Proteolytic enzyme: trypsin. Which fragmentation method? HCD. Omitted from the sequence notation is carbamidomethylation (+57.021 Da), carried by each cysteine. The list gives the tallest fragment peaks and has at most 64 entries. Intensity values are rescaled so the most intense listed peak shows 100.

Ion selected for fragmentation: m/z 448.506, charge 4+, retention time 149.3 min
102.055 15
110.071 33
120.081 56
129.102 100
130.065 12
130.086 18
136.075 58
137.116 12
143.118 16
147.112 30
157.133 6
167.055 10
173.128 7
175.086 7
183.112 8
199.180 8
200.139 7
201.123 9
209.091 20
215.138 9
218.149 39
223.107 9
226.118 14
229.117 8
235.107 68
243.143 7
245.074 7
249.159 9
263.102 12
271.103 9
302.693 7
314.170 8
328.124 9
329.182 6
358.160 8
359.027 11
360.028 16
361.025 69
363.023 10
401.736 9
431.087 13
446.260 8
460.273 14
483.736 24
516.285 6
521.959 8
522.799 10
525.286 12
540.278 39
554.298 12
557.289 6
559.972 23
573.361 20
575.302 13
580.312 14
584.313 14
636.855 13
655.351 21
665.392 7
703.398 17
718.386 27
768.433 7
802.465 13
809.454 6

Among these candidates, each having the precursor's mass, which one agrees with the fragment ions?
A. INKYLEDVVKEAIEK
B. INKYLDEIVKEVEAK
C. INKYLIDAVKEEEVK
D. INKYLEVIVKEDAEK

B, i.e. INKYLDEIVKEVEAK. b and y ions with a match: 7 for A, 14 for B, 6 for C and 7 for D.

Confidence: 99%
Ion assignments: Imm-E (102.055), y1-H2O (129.102), y1-NH3 (130.086), Imm-Y (136.075), y1 (147.112), a2 (200.139), y2-NH3 (201.123), y2 (218.149), y3-H2O (329.182), internal LDE (358.160), y7++ (401.736), y4 (446.260), y13+++ (521.959), y9++ (522.799), b13+++ (525.286), y5-H2O (557.289), y14+++ (559.972), y5 (575.302), y10++ (580.312), y11++ (636.855), y6 (703.398), y12++ (718.386), y7 (802.465)